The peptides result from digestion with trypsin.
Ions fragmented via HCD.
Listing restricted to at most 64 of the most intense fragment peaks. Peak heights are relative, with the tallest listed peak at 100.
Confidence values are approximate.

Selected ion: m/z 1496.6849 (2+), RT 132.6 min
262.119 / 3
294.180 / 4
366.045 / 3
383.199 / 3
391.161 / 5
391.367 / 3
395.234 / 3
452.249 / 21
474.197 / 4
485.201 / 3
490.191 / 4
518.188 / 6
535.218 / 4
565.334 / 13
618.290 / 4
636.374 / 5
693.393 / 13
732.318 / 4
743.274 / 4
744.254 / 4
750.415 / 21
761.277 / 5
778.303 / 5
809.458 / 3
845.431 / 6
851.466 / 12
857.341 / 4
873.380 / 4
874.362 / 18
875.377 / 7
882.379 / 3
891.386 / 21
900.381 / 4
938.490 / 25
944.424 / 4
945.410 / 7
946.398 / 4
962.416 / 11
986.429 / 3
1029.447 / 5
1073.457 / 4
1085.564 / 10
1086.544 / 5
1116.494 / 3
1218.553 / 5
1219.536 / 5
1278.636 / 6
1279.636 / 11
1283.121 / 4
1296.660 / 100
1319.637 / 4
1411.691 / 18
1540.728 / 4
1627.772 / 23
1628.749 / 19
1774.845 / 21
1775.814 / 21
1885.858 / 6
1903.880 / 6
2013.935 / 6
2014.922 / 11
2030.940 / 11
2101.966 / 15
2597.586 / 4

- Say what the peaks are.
  294.180 -> y2; 395.234 -> y3; 452.249 -> y4; 565.334 -> y5; 636.374 -> y6; 693.393 -> y7; 750.415 -> y8; 851.466 -> y9; 938.490 -> y10; 1085.564 -> y11; 1296.660 -> y13; 1411.691 -> y14; 1540.728 -> y15; 1627.772 -> y16; 1774.845 -> y17; 2030.940 -> y19; 2101.966 -> y20; 535.218 -> b5; 778.303 -> b7; 891.386 -> b8; 962.416 -> b9; 1218.553 -> b11; 1278.636 -> y13-H2O; 1279.636 -> y13-NH3; 1885.858 -> y18-NH3; 2013.935 -> y19-NH3; 518.188 -> b5-NH3; 761.277 -> b7-NH3; 873.380 -> b8-H2O; 874.362 -> b8-NH3; 944.424 -> b9-H2O; 945.410 -> b9-NH3; 1073.457 -> b10-NH3; 262.119 -> internal NF; 391.161 -> internal ENF; 474.197 -> internal DPNF; 2014.922 -> y19-NH3 13C

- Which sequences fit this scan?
  SGENFENLAQQFSEDPNFSTGGALGTFK
Estimated probability: 99%
Could also be: -

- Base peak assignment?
  What appears at m/z 1296.660 is y13, namely the last 13 residues (PNFSTGGALGTFK), charge 1+.

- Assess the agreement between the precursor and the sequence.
  Against the calculated m/z of 1496.6834, the error is +1.0 ppm.